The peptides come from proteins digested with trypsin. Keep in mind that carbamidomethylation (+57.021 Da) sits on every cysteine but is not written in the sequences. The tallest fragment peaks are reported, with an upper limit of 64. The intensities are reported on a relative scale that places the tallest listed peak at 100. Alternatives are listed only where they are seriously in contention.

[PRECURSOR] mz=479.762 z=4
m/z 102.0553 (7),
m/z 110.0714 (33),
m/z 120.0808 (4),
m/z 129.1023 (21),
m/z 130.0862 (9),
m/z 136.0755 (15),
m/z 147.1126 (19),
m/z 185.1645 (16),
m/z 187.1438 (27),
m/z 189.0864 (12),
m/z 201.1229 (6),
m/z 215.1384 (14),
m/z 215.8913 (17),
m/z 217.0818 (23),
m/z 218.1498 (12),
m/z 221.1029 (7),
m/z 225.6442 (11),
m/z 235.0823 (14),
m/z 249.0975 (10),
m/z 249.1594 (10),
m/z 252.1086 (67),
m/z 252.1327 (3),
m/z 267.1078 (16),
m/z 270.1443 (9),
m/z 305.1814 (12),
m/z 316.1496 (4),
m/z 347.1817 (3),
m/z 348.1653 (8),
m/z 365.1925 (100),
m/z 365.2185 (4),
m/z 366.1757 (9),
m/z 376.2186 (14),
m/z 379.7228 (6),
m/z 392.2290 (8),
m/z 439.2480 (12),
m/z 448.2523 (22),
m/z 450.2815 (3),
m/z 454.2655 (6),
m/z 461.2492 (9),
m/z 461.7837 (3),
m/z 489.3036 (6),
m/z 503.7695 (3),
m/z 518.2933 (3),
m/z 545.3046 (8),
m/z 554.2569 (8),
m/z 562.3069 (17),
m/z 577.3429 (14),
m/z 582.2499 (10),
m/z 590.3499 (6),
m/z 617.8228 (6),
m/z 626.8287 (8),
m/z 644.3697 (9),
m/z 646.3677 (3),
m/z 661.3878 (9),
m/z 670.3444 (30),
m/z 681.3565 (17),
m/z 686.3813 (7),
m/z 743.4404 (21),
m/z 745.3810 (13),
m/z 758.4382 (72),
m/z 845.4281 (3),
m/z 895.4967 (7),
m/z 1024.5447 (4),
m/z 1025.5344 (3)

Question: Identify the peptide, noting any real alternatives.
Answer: NHIIVSEVEHPATIASAK
Certainty: 99%
Could also be: -

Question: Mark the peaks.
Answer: b3 365.1925; y8 758.4382; b2 252.1086; Imm-H 110.0714; y13^2 670.3444; internal TI-28 187.1438; internal SE 217.0818; y9^2 448.2523; y1-18 129.1023; y1 147.1126; y11^2 562.3069; internal EH 267.1078; b2-17 235.0823; b5 577.3429; y4 376.2186; internal TI 215.1384; y2 218.1498; y3 305.1814; internal SE-28 189.0864; y9-18^2 439.2480; internal EH-18 249.0975; y1-17 130.0862; internal VEH 366.1757; b4-17 461.2492; y7 661.3878; internal PAT 270.1443; b3-17 348.1653; y12^2 626.8287; Imm-E 102.0553; y9 895.4967; y12-18^2 617.8228; y5 489.3036; y6 590.3499; y2-17 201.1229; y8^2 379.7228; internal PATIA 454.2655; internal VSE 316.1496; y10 1024.5447; b3-18 347.1817; b6-18 646.3677; internal PAT-18 252.1327; y10-18^2 503.7695